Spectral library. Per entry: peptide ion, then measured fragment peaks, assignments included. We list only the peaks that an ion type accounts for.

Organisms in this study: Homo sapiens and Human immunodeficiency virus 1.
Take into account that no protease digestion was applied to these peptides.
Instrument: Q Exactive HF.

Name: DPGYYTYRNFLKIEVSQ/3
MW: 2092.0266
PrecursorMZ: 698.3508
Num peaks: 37
147.077 53 y_1
185.092 71 a_2
195.076 9 b_2-18
201.123 8 internal-EV-28
213.087 57 b_2
215.139 7 internal-IE-28
217.082 21 y_2-17
229.118 4 internal-EV
234.108 61 y_2
243.134 13 internal-IE
252.098 24 b_3-18
270.108 73 b_3
318.145 9 internal-PGY
333.177 7 y_3
342.202 6 internal-IEV
371.229 6 internal-KIE
405.177 45 a_4
433.172 27 b_4
462.219 9 y_4
470.297 21 internal-KIEV
575.303 5 y_5
596.234 10 b_5
703.397 13 y_6
816.482 10 y_7
821.932 5 y_13-18^2+
931.972 5 y_15-18^2+
1277.554 7 b_10
1390.642 18 b_11
1497.804 37 y_12
1631.820 5 b_13
1643.849 7 y_13-17
1660.866 100 y_13
1805.910 4 y_14-18
1823.929 33 y_14
1880.954 93 y_15
1960.987 10 y_16-17
1978.004 38 y_16
Chance of being right: 99%